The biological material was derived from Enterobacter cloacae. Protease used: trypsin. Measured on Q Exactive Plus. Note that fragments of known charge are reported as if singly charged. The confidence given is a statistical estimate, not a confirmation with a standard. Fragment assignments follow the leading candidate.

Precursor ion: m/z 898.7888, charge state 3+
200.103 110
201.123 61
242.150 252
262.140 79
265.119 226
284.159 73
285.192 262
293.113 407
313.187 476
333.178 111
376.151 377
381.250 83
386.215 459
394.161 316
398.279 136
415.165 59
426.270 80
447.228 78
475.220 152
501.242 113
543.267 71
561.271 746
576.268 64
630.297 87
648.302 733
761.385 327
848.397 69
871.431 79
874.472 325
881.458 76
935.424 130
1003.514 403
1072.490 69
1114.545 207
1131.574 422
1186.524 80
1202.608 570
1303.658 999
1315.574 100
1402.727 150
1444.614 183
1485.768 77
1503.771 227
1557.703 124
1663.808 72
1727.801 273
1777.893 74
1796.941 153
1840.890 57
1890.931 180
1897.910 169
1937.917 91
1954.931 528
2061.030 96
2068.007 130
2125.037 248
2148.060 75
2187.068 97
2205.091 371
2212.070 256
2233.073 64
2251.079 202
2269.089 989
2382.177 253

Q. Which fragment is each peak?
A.
200.10 int. GAA
242.15 b3
285.19 a4
313.19 b4
386.22 y4
398.28 a5
426.27 b5
501.24 y5
848.40 y8
871.43 y9-CH4SO
935.42 y9
1072.49 y10
1186.52 y11
1315.57 y12
1444.61 y13
1557.70 y14
1663.81 y16-CH4SO
1727.80 y16
1840.89 y17
1890.93 y19-CH4SO
1897.91 y18
1937.92 y19-NH3
1954.93 y19
2061.03 y21-CH4SO
2068.01 y20
2125.04 y21
2148.06 y22-CH4SO
2205.09 y23-CH4SO
2212.07 y22
2251.08 y23-H2O
2269.09 y23
2382.18 y24

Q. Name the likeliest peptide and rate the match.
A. IGAAIGSGIGGLGLIEENHSSLM[+15.9949]N[+0.9840]GGPR (0.99)

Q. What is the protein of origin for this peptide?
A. 3-oxoacyl-[acyl-carrier-protein] synthase 2 (fabF_3, A0A0M7HMJ0), residues 101 to 128 (not unique: other genes encoding it, 1).

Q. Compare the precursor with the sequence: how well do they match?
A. Since the calculated m/z is 898.7887, the error works out to +0.1 ppm.

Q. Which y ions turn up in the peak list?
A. y4, y5, y8, y9, y10, y11, y12, y13, y14, y16, y17, y18, y19, y20, y21, y22, y23 and y24.